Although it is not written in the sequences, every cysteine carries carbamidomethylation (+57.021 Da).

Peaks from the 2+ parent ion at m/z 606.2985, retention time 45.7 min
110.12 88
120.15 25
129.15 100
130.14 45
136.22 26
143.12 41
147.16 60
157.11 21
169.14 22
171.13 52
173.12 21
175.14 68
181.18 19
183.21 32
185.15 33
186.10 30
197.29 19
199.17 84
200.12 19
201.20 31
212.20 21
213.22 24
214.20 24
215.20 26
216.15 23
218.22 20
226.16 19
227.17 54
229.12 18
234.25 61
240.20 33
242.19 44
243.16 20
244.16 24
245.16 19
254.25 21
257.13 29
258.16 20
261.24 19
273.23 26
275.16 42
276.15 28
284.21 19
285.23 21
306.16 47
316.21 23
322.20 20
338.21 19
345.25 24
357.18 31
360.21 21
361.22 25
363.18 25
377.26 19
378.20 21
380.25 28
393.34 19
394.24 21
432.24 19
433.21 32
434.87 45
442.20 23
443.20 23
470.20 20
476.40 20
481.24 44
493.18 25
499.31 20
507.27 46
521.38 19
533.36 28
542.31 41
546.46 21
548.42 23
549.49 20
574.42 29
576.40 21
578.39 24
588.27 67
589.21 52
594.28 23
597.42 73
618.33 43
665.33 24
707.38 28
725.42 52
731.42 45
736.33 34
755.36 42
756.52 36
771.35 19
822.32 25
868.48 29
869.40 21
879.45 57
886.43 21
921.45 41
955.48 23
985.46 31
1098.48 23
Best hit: [Acetyl]-DDAHLAALESK
Match confidence: toss-up
Close rivals: none in contention
Neutral mass: 1210.582 Da
Peaks accounted for: y1 (147.16), y2 (234.25), y3 (363.18), y4 (476.40), y6 (618.33), y7 (731.42), y8 (868.48), y8^2+ (434.87), b2 (273.23), b4 (481.24), b5 (594.28), b6 (665.33), b7 (736.33), y1-H2O (129.15), y3-H2O (345.25), a3 (316.21), p-H2O^2+ (597.42), immonium H (110.12)

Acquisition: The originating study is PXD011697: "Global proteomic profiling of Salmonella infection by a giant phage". The biological material was derived from Salmonella phage SPN3US. Experimental condition: material: cells; medium: M9CA medium with glucose. The peptides result from digestion with trypsin. Instrument: Orbitrap Fusion Lumos. Low-resolution MS/MS; allow 0.5 m/z on fragment masses.